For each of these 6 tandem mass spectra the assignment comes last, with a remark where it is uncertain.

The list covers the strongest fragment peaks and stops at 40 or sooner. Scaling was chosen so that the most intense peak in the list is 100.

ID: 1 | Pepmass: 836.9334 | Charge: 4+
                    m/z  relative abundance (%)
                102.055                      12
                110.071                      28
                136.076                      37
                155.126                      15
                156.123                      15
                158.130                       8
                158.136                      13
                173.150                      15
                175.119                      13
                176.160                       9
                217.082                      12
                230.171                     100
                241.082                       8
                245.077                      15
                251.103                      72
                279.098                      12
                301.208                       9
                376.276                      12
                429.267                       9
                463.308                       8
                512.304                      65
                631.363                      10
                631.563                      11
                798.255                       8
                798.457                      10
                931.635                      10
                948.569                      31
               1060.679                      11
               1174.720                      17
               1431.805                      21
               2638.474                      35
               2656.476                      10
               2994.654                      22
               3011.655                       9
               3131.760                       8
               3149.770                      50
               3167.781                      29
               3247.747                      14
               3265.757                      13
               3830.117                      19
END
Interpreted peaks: 376.276: y1, 463.308: y2, 1174.720: y6, 1431.805: y8, 301.208: b1, 429.267: b2, 512.304: b3-98, 102.055: imm(E), 230.171: tag ion
Possible peptides:
1) (tmt)-AQT(ph)PPGPSLSGSK(tmt)S(ph)PC(cam)PQEK(tmt)SK(tmt) - 0.45
2) (tmt)-AQT(ph)PPGPS(ph)LSGSK(tmt)SPC(cam)PQEK(tmt)SK(tmt) - 0.15
3) (tmt)-AQT(ph)PPGPSLS(ph)GSK(tmt)SPC(cam)PQEK(tmt)SK(tmt) - 0.15
4) (tmt)-AQT(ph)PPGPSLSGS(ph)K(tmt)SPC(cam)PQEK(tmt)SK(tmt) - 0.15

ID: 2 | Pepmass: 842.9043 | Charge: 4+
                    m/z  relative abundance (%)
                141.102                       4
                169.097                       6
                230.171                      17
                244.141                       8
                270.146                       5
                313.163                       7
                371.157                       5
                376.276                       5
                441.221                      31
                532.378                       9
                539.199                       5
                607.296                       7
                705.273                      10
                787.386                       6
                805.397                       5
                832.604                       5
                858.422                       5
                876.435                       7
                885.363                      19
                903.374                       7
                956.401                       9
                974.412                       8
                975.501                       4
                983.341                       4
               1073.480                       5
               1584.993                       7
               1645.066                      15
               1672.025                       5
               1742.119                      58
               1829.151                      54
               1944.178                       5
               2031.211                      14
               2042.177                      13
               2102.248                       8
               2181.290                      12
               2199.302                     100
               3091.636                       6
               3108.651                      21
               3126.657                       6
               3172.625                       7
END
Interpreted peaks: -
Possible peptides: none found

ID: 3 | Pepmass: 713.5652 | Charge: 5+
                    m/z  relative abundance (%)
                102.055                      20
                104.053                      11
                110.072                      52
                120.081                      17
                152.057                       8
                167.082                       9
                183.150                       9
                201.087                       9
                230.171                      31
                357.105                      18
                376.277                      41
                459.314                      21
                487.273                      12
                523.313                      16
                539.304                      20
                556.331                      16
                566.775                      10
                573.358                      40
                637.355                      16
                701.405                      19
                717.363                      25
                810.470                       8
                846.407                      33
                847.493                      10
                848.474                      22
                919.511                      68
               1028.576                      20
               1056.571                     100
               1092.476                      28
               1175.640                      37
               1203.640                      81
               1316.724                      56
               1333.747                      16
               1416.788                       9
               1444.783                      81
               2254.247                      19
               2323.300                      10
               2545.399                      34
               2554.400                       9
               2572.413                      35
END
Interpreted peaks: 376.277: y1, 523.313: y2, 637.355: y3, 847.493: y5, 701.405: b4, 848.474: b5, 919.511: b6, 1056.571: b7, 1203.640: b8, 1316.724: b9, 1444.783: b10, 459.314: y2-64, 573.358: y3-64, 2254.247: b16-98, 1028.576: a7, 1175.640: a8, 1416.788: a10, 102.055: imm(E), 104.053: imm(M), 110.072: imm(H), 120.081: imm(F), 230.171: tag ion
Possible peptides:
1) (tmt)-QTELFAHFIQPSAQK(tmt)S(ph)PTS(ph)PLNM(ox)K(tmt) - 0.55
2) (tmt)-QTELFAHFIQPS(ph)AQK(tmt)SPTS(ph)PLNM(ox)K(tmt) - 0.15
3) (tmt)-QTELFAHFIQPSAQK(tmt)S(ph)PT(ph)SPLNM(ox)K(tmt) - 0.10
4) (tmt)-QTELFAHFIQPSAQK(tmt)SPT(ph)S(ph)PLNM(ox)K(tmt) - 0.10

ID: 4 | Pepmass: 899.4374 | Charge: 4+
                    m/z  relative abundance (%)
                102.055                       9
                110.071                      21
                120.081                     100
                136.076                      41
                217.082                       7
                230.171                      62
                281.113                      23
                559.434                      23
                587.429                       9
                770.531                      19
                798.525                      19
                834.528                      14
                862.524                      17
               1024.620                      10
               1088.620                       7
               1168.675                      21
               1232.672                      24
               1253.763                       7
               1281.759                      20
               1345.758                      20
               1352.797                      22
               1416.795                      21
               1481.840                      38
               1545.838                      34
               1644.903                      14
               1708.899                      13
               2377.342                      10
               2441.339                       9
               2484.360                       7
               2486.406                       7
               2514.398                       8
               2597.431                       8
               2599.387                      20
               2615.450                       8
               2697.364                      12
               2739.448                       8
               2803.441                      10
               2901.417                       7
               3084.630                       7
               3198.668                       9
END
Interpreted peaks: 587.429: b1, 862.524: b4, 1088.620: b6, 1232.672: b8, 1345.758: b9, 1416.795: b10, 1545.838: b11, 1708.899: b12, 2441.339: b16, 217.082: y2-18, 798.525: b4-64, 1024.620: b6-64, 1168.675: b8-64, 1281.759: b9-64, 1352.797: b10-64, 1481.840: b11-64, 1644.903: b12-64, 2377.342: b16-64, 2514.398: b17-64, 2615.450: b18-64, 559.434: a1, 834.528: a4, 102.055: imm(E), 110.071: imm(H), 120.081: imm(F), 136.076: imm(Y), 230.171: tag ion
Possible peptides:
1) (tmt)-K(tmt)M(ox)GAPESGLAEYLFDK(tmt)HTLGDS(ph)DNES - 0.55
2) (tmt)-K(tmt)M(ox)GAPESGLAEYLFDK(tmt)HT(ph)LGDSDNES - 0.30

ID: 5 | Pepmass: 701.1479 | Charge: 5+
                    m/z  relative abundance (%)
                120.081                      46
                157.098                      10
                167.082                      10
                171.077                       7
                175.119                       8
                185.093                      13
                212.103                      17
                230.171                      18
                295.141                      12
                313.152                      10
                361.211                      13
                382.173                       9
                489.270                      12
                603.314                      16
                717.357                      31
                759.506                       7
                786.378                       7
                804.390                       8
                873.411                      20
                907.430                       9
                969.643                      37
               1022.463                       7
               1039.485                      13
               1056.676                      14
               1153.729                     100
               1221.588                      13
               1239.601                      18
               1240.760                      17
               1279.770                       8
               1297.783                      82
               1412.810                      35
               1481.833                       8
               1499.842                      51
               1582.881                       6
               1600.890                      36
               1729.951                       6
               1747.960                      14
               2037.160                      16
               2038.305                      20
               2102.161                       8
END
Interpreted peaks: 175.119: y1, 759.506: y5, 969.643: y7, 1056.676: y8, 1153.729: y9, 1240.760: y10, 1297.783: y11, 1412.810: y12, 1499.842: y13, 1600.890: y14, 1747.960: y15, 361.211: b1, 489.270: b2, 603.314: b3, 717.357: b4, 804.390: b5, 1279.770: y11-18, 1481.833: y13-18, 1582.881: y14-18, 1729.951: y15-18, 786.378: b5-18, 873.411: b6-98, 157.098: PS-28 internal, 167.082: PS-18 internal, 185.093: PS internal, 212.103: PN internal, 295.141: PNT-18 internal, 313.152: PNT internal, 120.081: imm(F), 230.171: tag ion
Possible peptides:
1) (tmt)-MQNNSS(ph)PSISPNTSFTSDGSPSPLGGIK(tmt)R - 0.70
2) (tmt)-MQNNSSPSIS(ph)PNTSFTSDGSPSPLGGIK(tmt)R - 0.15

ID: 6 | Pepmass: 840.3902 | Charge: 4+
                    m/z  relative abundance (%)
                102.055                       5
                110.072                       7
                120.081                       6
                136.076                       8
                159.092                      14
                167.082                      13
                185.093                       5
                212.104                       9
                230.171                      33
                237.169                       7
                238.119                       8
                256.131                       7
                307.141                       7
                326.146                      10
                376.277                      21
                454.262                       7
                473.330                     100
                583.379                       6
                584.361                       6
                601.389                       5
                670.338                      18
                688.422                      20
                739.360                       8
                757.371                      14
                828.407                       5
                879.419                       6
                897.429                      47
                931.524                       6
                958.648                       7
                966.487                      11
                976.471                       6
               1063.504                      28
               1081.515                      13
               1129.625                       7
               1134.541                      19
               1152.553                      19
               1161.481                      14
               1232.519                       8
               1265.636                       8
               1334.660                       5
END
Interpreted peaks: 376.277: y1, 473.330: y2, 237.169: y2^2, 601.389: y3, 688.422: y4, 931.524: y6, 1129.625: y8, 454.262: b2, 670.338: b4, 757.371: b5, 828.407: b6, 583.379: y3-18, 584.361: y3-17, 739.360: b5-18, 897.429: b7-98, 1081.515: b9-98, 1161.481: b9-18, 1152.553: b10-98, 1232.519: b10-18, 1265.636: b11-98, 167.082: PS-18 internal, 185.093: PS internal, 212.104: PN internal, 238.119: PSA-18 internal, 256.131: PSA internal, 326.146: PNN internal, 102.055: imm(E), 110.072: imm(H), 159.092: imm(W), 230.171: tag ion
Possible peptides:
1) (tmt)-SHSESAS(ph)PSALSSS(ph)PNNLSPTGWSQPK(tmt) - 0.35
2) (tmt)-SHSESAS(ph)PSALSSSPNNLS(ph)PTGWSQPK(tmt) - 0.35
3) (tmt)-SHSESAS(ph)PSALS(ph)SSPNNLSPTGWSQPK(tmt) - 0.10
4) (tmt)-SHSESAS(ph)PSALSS(ph)SPNNLSPTGWSQPK(tmt) - 0.10

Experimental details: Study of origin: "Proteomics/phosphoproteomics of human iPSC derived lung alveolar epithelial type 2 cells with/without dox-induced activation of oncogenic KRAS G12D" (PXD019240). The sample was prepared from Homo sapiens. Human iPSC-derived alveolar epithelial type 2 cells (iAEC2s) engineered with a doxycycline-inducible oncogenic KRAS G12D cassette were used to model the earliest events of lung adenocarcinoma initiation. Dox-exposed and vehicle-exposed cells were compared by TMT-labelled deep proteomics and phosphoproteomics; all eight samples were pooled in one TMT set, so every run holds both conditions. Proteins were digested with trypsin. MS used: Q Exactive HF-X. Fragment m/z values are singly charged equivalents where a charge could be assigned, and as recorded otherwise.